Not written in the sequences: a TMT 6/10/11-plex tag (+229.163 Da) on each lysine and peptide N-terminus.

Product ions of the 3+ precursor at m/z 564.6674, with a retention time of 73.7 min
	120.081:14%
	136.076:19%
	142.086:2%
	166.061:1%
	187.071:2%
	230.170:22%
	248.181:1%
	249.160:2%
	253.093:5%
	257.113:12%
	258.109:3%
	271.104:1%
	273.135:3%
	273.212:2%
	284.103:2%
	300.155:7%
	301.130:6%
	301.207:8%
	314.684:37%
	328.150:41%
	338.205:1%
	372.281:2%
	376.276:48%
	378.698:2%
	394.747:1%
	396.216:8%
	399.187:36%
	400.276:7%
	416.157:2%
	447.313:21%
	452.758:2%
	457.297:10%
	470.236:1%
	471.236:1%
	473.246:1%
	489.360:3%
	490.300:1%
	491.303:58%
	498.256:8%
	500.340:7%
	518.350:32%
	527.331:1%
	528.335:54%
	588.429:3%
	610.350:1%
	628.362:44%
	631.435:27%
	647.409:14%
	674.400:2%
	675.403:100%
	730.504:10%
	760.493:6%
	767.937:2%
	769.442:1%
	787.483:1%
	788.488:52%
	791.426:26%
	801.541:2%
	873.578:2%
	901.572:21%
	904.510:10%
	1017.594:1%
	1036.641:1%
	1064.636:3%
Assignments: {"y1 +K": 376.276, "y2 +D": 491.303, "y3 +H": 628.362, "y3^2+": 314.684, "y4 +Y": 791.426, "y4^2+": 396.216, "y5 +L": 904.510, "y5^2+": 452.758, "y6 +I": 1017.594, "b1 +A": 301.207, "b2 +V": 400.276, "b3 +G": 457.297, "b4 +A": 528.335, "b5 +F": 675.403, "b6 +I": 788.488, "b7 +L": 901.572, "b8 +Y": 1064.636, "y3-H2O": 610.350, "a1": 273.212, "a2": 372.281, "a4": 500.340, "a5": 647.409, "a6": 760.493, "a7": 873.578, "a8": 1036.641, "HD internal": 253.093, "YH-CO internal": 273.135, "YH internal": 301.130, "YHD internal": 416.157, "immonium F": 120.081, "immonium Y": 136.076, "cleaved tag": 230.170}
Hits:
  AVGAFILYHDK	0.99
PTMs: only the fixed ones
Monoisotopic mass: 1690.9812 Da
Error: -0.5 ppm
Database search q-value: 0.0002
Protein match: FI07923p (Karybeta3, Q9VN44)
Residues the ladder does not order: none

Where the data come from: Sample origin: Drosophila melanogaster. Protein cleavage by trypsin. Spectra were acquired by HCD fragmentation; the instrument was Orbitrap Fusion.